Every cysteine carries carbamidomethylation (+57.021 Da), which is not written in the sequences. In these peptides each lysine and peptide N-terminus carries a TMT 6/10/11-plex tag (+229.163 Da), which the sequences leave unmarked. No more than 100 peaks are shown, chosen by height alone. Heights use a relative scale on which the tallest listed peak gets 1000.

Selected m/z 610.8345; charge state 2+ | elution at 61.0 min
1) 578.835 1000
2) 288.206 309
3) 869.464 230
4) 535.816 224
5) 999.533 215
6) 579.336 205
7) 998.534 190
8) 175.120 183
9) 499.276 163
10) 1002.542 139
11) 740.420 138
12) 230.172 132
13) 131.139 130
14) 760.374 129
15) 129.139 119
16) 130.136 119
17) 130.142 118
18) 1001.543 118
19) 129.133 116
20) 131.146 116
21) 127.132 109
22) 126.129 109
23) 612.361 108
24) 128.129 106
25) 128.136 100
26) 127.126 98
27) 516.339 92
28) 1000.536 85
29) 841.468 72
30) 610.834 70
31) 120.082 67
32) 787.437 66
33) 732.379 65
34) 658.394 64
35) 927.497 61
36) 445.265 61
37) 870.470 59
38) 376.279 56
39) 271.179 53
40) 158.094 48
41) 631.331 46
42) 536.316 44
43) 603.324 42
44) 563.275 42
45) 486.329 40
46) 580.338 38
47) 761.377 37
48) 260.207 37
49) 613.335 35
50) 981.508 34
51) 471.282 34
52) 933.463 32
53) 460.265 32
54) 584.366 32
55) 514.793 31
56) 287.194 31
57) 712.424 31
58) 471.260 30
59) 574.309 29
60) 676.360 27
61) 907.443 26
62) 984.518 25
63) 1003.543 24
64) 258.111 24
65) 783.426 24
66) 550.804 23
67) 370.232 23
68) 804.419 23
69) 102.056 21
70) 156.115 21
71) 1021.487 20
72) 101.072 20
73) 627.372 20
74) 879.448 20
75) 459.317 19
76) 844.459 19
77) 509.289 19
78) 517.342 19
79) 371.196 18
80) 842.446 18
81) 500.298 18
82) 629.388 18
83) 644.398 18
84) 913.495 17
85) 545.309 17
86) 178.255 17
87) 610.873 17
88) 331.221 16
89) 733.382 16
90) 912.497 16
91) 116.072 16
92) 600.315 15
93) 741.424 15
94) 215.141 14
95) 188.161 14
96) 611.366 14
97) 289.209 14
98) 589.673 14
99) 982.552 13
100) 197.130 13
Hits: {"GM(ox)EIQEIR": 0.99}
Molecular formula: C48[13C]4H90N13[15N]O17S
Calculated mass: 1219.6434 Da
Backbone bonds with an ion: 7 of 7
Species: Desulfitobacterium hafniense
Precursor neutral mass: 1219.654 Da
Marked peaks: precursor-64^2 at 578.835, y2 at 288.206, b6-64 at 869.464, precursor-64^2+i at 579.336, y1 at 175.120, b3-64 at 499.276, b5-64 at 740.420, intact tag at 230.172, tag reporter at 131.139, tag reporter at 129.139, tag reporter at 130.136, tag reporter at 130.142, tag reporter at 129.133, tag reporter at 131.146, tag reporter at 127.132, tag reporter at 126.129, b4-64 at 612.361, tag reporter at 128.129, tag reporter at 128.136, tag reporter at 127.126, precursor^2 at 610.834, y6 at 787.437, y5 at 658.394, y7-64 at 870.470, y2-17 at 271.179, y1-17 at 158.094, b3 at 563.275, b6 at 933.463, b1 at 287.194, b4 at 676.360, b2-64 at 370.232, b5 at 804.419, immonium E at 102.056, immonium Q at 101.072, y4 at 545.309, b5-64+i at 741.424, y2+i at 289.209, b7-64 at 982.552

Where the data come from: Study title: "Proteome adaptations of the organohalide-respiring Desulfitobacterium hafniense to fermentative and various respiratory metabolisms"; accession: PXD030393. The sample analysed here came from Desulfitobacterium hafniense DCB-2. Enzymatic digestion was performed using trypsin. Setup: Orbitrap Fusion Lumos, HCD.